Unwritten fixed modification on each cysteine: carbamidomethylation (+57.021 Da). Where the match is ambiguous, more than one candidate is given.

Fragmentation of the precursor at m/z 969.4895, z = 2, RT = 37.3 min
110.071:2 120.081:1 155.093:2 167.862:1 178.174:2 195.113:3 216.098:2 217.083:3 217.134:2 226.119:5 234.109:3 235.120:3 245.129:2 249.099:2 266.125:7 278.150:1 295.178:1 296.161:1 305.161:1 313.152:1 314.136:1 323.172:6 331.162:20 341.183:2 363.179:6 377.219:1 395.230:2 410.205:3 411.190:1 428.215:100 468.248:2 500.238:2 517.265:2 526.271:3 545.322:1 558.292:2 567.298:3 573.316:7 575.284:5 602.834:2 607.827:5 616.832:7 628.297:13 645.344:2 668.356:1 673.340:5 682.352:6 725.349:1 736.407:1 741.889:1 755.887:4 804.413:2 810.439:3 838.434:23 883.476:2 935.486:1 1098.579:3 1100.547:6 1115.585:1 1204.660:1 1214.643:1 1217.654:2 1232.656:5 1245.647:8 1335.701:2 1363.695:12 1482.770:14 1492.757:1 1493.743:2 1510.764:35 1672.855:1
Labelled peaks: 234.109 is y2 | 331.162 is y3 | 428.215 is y4 | 575.284 is y5 | 1100.547 is y10 | 1672.855 is y15 | 266.125 is b2 | 363.179 is b3 | 500.238 is b4 | 628.297 is b5 | 725.349 is b6 | 838.434 is b7 | 935.486 is b8 | 468.248 is b8 2+ | 567.298 is b10 2+ | 1232.656 is b11 | 616.832 is b11 2+ | 1363.695 is b12 | 682.352 is b12 2+ | 1510.764 is b13 | 755.887 is b13 2+ | 804.413 is b14 2+ | 216.098 is y2-H2O | 217.083 is y2-NH3 | 313.152 is y3-H2O | 314.136 is y3-NH3 | 410.205 is y4-H2O | 411.190 is y4-NH3 | 249.099 is b2-NH3 | 1115.585 is b10-H2O | 558.292 is b10-H2O 2+ | 1214.643 is b11-H2O | 607.827 is b11-H2O 2+ | 673.340 is b12-H2O 2+ | 1492.757 is b13-H2O | 1493.743 is b13-NH3 | 810.439 is a7 | 1204.660 is a11 | 1335.701 is a12 | 1482.770 is a13 | 195.113 is int PP | 217.134 is int FP-CO | 226.119 is int QP | 235.120 is int PH | 245.129 is int FP | 278.150 is int PPT-H2O | 296.161 is int PPT | 323.172 is int PPQ | 395.230 is int PPTV | 526.271 is int PPTVM | 573.316 is int PHQPL | 110.071 is imm. H | 120.081 is imm. F
Leading candidate: HQPHQPLPPTVMFPPQS
ID confidence: 0.99
PTMs: none; Molecular formula: C89H132N24O23S; Precursor error: +1.4 ppm; Bond coverage: 13 of 16; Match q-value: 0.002; From protein: Beta-casein (CSN2, P02666); Species: Bos taurus; Measured neutral mass: 1936.964 Da; Residues the ladder does not order: H1-Q2, P9-T10, Q16-S17

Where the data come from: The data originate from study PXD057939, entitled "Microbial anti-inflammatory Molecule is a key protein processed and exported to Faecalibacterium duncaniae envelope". Species sampled: Faecalibacterium duncaniae. Recorded for this sample: strain: A2-165; medium: BHIS-GAC (brain heart infusion, yeast extract, glucose, acetate, cysteine); material: culture supernatant; extract: Oasis HLB solid-phase extraction, 10 kDa filtrate (peptides); time: 25 h (late stationary phase). There was no protease digestion in this experiment. Mass spectrometer: Orbitrap Fusion Lumos. Fragmentation method: HCD.